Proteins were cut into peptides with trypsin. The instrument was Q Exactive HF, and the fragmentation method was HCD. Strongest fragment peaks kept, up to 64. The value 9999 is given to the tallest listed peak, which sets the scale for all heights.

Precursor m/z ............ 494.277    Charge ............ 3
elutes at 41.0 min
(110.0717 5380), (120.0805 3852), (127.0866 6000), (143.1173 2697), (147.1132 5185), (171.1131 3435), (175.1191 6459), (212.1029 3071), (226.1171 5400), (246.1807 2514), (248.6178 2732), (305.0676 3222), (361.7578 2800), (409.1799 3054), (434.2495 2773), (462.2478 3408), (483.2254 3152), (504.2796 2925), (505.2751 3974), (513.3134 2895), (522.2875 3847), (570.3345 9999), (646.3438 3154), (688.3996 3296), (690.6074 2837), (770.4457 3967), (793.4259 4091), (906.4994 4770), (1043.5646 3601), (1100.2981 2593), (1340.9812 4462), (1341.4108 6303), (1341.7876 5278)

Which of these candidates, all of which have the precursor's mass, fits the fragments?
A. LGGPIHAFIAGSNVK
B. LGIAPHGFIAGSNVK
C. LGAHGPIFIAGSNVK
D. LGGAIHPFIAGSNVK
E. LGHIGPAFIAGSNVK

LGGPIHAFIAGSNVK (A).

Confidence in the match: near certain, 99%
Peak annotations: 110.0717 is H immonium | 120.0805 is F immonium | 143.1173 is a2 | 147.1132 is y1 | 171.1131 is b2 | 212.1029 is int GGP | 246.1807 is y2 | 504.2796 is y5 | 522.2875 is y10^2 | 688.3996 is y7 | 793.4259 is b8 | 906.4994 is y9 | 1043.5646 is y10